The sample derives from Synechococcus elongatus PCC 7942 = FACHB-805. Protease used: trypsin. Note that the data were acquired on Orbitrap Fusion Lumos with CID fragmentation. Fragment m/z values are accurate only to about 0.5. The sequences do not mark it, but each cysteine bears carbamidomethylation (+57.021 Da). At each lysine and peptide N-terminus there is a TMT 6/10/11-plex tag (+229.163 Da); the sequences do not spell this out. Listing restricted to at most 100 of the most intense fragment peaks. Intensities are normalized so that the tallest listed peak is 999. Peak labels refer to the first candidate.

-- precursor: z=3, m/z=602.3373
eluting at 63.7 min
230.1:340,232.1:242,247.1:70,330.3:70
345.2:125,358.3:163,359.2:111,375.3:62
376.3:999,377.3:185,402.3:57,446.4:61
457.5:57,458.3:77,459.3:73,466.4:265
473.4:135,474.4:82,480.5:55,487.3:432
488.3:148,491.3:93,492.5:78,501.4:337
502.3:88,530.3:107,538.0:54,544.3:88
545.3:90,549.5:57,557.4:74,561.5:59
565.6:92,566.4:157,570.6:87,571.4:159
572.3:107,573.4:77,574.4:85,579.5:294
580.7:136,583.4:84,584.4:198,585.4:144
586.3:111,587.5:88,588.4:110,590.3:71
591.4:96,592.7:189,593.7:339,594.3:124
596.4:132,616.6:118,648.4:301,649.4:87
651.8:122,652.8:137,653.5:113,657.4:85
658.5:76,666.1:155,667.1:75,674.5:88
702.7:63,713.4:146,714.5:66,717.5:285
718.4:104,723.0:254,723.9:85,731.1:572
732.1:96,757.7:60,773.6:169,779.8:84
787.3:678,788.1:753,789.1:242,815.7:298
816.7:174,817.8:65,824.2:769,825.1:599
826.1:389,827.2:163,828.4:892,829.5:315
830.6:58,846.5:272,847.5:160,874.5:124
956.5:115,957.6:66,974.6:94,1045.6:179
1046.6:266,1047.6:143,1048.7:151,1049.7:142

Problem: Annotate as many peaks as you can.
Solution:
232.1 y2 +GR
574.4 y5 +VNE
466.4 y6++ +K
579.5 y8++ +PE
652.8 y9++ +F
702.7 y10++ +V
731.1 y11++ +G
345.2 b1 +D
402.3 b2 +G
501.4 b3 +V
648.4 b4 +F
874.5 b6 +PE
616.6 b7++ +K
666.1 b8++ +V
723.0 b9++ +N
787.3 b10++ +E
473.4 a3
502.3 b3 isotope
649.4 b4 isotope

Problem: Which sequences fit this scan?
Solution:
  DGVFPEKVNEGR 0.99

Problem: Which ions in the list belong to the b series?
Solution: b1, b2, b3, b4, b6, b7, b8, b9 and b10.

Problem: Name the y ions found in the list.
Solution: y2, y5, y6, y8, y9, y10 and y11.

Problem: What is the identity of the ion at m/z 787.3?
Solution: m/z 787.3 = b10++; the first 10 residues (DGVFPEKVNE), charge 2+.

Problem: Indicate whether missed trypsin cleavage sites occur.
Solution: Cleavage was missed after K7, for a total of 1.